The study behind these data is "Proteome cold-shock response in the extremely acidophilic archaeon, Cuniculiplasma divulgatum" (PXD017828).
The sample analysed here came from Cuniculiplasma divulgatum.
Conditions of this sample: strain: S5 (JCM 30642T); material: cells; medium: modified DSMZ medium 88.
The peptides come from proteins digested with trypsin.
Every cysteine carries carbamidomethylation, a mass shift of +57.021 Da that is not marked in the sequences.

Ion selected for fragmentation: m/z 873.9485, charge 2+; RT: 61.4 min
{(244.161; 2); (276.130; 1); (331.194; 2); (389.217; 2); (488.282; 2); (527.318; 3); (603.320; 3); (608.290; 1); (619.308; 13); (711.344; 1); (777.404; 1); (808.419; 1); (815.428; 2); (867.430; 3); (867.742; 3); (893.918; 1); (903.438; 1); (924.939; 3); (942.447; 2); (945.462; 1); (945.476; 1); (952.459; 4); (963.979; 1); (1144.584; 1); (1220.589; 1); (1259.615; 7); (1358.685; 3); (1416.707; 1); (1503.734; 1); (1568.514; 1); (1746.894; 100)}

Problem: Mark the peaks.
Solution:
- 244.161: y2
- 331.194: y3
- 527.318: y5
- 815.428: y8
- 1144.584: y11
- 1259.615: y12
- 1358.685: y13
- 276.130: b3
- 389.217: b4
- 488.282: b5
- 603.320: b6
- 1220.589: b12
- 1416.707: b14
- 1503.734: b15
- 1746.894: precursor

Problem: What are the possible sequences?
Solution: GAFLVDSLESSNPVSPK
Estimated confidence: confident, 99%
Next best: none found

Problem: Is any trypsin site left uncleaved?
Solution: Zero missed sites.

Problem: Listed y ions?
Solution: y2, y3, y5, y8, y11, y12 and y13.

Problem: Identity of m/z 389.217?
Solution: m/z 389.217 is b4: the first 4 residues (GAFL), charge 1+.

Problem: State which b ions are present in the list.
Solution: b3, b4, b5, b6, b12, b14 and b15.